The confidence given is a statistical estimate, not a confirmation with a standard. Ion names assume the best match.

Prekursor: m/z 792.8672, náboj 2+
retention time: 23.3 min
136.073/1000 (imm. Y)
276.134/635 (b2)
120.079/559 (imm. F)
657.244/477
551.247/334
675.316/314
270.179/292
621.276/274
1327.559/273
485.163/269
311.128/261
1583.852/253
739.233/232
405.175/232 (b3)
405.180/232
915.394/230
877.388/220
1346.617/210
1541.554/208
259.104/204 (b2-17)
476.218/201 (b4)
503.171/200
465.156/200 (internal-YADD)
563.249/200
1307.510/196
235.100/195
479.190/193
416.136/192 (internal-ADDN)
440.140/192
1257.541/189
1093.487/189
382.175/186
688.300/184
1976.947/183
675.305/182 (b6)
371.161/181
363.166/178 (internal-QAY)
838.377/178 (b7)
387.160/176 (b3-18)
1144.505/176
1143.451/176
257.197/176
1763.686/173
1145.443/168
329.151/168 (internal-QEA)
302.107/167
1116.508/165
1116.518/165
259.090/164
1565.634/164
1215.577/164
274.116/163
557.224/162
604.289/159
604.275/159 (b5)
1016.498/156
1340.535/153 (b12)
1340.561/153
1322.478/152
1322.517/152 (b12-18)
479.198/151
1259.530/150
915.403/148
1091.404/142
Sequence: FQEAQAYADDNSLL (confident, 99%)
Modifications: none | Precursor error: +6.0 ppm | Bond coverage: 7 of 13 | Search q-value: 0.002 | Precursor neutral mass: 1583.720 Da | Order not fixed by the main ion series: F1-Q2, A8-S12

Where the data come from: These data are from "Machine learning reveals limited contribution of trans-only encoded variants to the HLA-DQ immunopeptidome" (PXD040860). Sample source (organism): Homo sapiens. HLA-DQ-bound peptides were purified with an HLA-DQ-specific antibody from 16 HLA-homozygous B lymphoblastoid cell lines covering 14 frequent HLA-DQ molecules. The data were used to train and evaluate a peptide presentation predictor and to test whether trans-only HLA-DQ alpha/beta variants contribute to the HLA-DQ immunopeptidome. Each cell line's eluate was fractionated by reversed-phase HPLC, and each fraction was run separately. The sample: run type: fraction series; strain: IHW09061; material: HLA-homozygous B lymphoblastoid cells; medium: RPMI with 15% fetal bovine serum and sodium pyruvate; extract: HLA-DQ-bound peptides (SPVL3 antibody affinity eluate); fraction: RP-HPLC fraction 22. The peptides went into the measurement without being digested by a protease. Acquisition instrument: TripleTOF 5600.